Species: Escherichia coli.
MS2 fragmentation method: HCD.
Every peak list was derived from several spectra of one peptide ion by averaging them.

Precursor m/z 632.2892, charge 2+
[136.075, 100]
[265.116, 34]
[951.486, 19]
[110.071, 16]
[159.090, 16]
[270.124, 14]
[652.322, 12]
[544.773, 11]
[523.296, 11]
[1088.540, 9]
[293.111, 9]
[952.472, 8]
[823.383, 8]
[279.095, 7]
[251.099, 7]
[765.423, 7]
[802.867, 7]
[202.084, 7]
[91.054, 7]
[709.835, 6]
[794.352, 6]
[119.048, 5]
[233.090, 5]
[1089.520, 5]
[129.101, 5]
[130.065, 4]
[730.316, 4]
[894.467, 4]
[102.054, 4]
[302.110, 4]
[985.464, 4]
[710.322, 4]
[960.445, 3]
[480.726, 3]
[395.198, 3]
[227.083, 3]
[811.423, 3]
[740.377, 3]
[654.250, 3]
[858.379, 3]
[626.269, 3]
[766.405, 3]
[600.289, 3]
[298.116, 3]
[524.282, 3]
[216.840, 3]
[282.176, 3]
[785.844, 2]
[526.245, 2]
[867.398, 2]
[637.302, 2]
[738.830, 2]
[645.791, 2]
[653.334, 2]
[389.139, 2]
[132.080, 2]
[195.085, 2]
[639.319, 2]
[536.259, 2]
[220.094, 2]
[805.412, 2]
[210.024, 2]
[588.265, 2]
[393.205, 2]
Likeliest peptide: YDSSATLDEMK[Label:2H(4)] - very strong, 99%
Calculated monoisotopic mass: 1262.5638 Da
Matched intensity: 30%
Bond coverage: 6 of 10
Species: Escherichia coli
Stretches of unproven order: Y1-D2, D8-E9, M10-K11
Peak identities:
y2: 282.176
y4: 526.245
y5: 639.319
y6: 740.377
y7: 811.423
y9: 985.464
b2: 279.095
y3-H2O: 393.205
a2: 251.099
Imm-E: 102.054
Imm-Y: 136.075